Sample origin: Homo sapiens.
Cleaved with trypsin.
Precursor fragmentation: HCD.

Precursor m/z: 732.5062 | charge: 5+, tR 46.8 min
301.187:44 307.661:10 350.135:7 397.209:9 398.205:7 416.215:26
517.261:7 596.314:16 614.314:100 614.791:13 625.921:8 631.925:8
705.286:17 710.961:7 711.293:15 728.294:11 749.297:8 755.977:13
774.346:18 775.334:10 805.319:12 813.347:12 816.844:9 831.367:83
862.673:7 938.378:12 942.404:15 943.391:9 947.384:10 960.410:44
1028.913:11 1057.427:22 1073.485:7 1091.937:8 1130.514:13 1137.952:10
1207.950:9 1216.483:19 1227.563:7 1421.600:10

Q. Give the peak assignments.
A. 301.187 (y3); 307.661 (y6++); 350.135 (b3); 397.209 (PGLE internal); 398.205 (y4-H2O); 416.215 (y4); 517.261 (y5); 614.314 (y6); 631.925 (b16+++); 705.286 (b18+++); 711.293 (b12++); 774.346 (y7); 816.844 (b14++); 831.367 (y8); 862.673 (b23+++); 938.378 (b16-H2O++); 942.404 (y9-H2O); 943.391 (b25+++); 947.384 (b16++); 960.410 (y9); 1028.913 (b17++); 1057.427 (b18++); 1073.485 (y10); 1130.514 (y11); 1216.483 (b21++); 1227.563 (y12)

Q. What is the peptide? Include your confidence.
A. YADAGHVC[+57.0215]HLC[+57.0215]HPNC[+57.0215]TYGC[+57.0215]TGPGLEGC[+57.0215]PTN[+0.9840]GPK (near certain)

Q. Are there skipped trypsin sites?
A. Missed sites: 0.

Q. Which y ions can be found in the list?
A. y3, y4, y5, y6, y7, y8, y9, y10, y11 and y12.